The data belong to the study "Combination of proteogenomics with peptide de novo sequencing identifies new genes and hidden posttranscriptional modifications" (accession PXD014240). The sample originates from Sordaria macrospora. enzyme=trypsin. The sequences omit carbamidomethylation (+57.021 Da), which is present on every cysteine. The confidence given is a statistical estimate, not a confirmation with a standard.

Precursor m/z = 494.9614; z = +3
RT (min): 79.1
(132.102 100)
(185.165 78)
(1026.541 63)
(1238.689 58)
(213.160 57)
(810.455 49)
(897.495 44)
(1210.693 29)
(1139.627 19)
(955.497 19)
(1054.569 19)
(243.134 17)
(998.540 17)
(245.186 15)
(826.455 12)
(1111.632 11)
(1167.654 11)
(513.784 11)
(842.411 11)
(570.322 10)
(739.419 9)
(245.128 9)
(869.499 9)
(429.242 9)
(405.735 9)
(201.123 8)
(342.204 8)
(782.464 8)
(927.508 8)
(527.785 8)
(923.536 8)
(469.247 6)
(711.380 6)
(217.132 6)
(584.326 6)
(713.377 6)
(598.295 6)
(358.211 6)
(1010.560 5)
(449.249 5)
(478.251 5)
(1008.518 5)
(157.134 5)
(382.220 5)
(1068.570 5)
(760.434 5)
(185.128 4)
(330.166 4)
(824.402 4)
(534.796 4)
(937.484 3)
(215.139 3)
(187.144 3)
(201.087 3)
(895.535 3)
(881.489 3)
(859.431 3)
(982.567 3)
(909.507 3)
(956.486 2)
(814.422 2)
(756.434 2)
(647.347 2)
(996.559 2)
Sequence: VLESPQRPFLAIL (confidence 99%)
PTMs: none
Chemical formula: C70H115N17O18
Monoisotopic mass: 1481.8606 Da
Share of listed intensity explained: 57%
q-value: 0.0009
Protein: Phosphoglycerate kinase (SMACR_03048, A0A8S8ZW14)
Taxon: Sordaria macrospora
Precursor neutral mass: 1481.862 Da
Cleavage: one end was not made by the enzyme
Order not shown by the fragments: V1-L2, S4-R7, P8-F9
Peak labels:
y1: 132.10
internal-LA-CO: 157.13
internal-LA: 185.13
a2: 185.17
b2: 213.16
internal-LE-CO: 215.14
internal-PF-CO: 217.13
internal-LE: 243.13
internal-PF: 245.13
y2: 245.19
internal-LES: 330.17
b3: 342.20
internal-PFL: 358.21
internal-PQR: 382.22
b9++: 527.79
b10++: 584.33
b7: 810.46
b9: 1054.57
b10: 1167.65
a11: 1210.69
b11: 1238.69